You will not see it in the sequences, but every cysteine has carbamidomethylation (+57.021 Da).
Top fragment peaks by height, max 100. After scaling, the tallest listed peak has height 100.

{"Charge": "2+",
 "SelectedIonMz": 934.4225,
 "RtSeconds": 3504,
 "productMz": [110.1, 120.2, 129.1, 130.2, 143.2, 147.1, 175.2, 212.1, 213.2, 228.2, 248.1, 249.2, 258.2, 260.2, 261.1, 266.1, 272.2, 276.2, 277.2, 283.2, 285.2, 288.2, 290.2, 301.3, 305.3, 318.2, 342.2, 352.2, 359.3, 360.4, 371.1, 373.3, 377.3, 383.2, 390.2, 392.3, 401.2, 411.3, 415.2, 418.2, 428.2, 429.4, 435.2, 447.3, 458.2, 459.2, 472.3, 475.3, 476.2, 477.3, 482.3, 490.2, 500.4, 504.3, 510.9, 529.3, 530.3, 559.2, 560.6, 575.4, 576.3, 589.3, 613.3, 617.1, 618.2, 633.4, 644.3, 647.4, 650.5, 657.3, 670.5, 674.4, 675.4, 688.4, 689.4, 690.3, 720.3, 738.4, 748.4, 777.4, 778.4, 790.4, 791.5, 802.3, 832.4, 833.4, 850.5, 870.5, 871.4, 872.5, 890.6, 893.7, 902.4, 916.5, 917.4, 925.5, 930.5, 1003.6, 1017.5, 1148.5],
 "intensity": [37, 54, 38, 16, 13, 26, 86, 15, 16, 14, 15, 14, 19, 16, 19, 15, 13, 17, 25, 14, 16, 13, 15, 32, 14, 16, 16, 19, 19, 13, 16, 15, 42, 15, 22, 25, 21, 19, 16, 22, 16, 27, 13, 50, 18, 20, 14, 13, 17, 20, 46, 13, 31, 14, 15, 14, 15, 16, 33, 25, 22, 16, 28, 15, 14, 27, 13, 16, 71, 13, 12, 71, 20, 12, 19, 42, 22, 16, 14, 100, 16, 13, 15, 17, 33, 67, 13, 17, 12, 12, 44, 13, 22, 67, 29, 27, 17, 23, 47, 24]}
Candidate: GLFEDSAMSQQPTVSDR (highly likely, 90%)
Chemical formula: C77H122N22O30S | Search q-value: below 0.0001 | Neutral mass: 1866.830 Da | Stretches of unproven order: G1-F3, D5-A7, P12-T13
Assignments: 120.2: F immonium | 143.2: a2 | 175.2: y1 | 272.2: y2-H2O | 290.2: y2 | 318.2: b3 | 377.3: y3 | 447.3: b4 | 476.2: y4 | 674.4: y6 | 675.4: y6 isotope | 720.3: b7 | 802.3: y7 | 833.4: b8-H2O | 925.5: precursor-H2O++ | 930.5: y8 | 1017.5: y9 | 1148.5: y10

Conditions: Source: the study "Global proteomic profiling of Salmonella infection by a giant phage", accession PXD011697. Sampled organism(s): Salmonella phage SPN3US. Experimental condition: material: cells; medium: M9CA medium with glucose. Proteolysis: trypsin. Acquired on Orbitrap Fusion Lumos. MS2 resolution: low (0.5 m/z tolerance).